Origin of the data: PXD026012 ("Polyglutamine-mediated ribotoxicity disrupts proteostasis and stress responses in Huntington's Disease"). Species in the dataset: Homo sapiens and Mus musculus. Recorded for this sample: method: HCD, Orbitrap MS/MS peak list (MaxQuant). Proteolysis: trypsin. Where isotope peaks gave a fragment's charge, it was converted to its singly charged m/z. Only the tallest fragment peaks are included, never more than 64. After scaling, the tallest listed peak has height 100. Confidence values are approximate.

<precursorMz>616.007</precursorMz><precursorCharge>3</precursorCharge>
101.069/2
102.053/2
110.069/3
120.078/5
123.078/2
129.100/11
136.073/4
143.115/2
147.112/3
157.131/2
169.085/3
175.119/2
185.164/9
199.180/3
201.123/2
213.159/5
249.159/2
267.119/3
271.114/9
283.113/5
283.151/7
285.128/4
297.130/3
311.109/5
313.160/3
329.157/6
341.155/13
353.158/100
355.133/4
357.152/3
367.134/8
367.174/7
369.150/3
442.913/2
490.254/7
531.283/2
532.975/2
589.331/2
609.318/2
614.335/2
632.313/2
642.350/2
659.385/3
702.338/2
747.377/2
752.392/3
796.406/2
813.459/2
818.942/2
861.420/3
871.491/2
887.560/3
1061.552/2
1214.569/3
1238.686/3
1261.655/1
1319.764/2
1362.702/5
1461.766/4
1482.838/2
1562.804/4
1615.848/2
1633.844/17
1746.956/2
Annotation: 175.119 is y1 +R, 747.377 is y7, 861.420 is y9 +GG, 1061.552 is y11 +TV, 1261.655 is y12 +K[+72.0211], 1362.702 is y13 +T, 1461.766 is y14 +V, 1562.804 is y15 +T, 1633.844 is y16 +A, 1746.956 is y17 +L, 213.159 is b2 +VL, 614.335 is y6-H2O, 1615.848 is y16-H2O, 185.164 is a2
Possible sequences: {"VLATVTK[+72.0211]TVGGDKNGGTR": "favoured, 75%"}